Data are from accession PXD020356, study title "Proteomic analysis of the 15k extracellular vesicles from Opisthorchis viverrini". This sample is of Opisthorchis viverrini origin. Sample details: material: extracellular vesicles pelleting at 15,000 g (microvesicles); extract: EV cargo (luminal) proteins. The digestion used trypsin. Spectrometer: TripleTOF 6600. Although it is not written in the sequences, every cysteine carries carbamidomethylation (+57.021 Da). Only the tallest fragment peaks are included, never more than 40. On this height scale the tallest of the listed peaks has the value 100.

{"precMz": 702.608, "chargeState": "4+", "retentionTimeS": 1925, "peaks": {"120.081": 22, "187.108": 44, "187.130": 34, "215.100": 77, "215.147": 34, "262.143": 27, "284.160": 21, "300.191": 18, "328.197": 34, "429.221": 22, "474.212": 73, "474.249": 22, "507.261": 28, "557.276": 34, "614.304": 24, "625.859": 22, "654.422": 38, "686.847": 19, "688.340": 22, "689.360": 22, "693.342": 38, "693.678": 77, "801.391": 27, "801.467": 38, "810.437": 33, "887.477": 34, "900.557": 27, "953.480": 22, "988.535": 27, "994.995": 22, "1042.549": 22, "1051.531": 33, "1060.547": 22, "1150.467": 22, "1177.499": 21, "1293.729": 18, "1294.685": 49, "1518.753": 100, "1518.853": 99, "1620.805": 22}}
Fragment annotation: 120.081 -> imm F, 187.108 -> a2, 215.100 -> b2, 262.143 -> y2, 300.191 -> a3, 474.212 -> y4, 688.340 -> b6, 887.477 -> y8, 953.480 -> y18^2, 988.535 -> y9, 994.995 -> y19-H2O^2, 1051.531 -> y20-H2O^2, 1060.547 -> b10, 1518.753 -> y14
Ranking:
  DVITCVLTGTQTPQGTFTLTAKPDDK	strong
Theoretical neutral mass: 2806.4059 Da | Cleavages seen: 9 of 25 | Protein: Ig-like domain-containing protein (X801_07036, A0A1S8WRM8) | Location: 18-43 | Organism: Opisthorchis viverrini | Precursor neutral mass: 2806.403 Da | Order not shown by the fragments: D1-V2, I3-V6, L7-T8, G9-T10, Q11-T12, P13-F17, L19-K22, P23-D24, D25-K26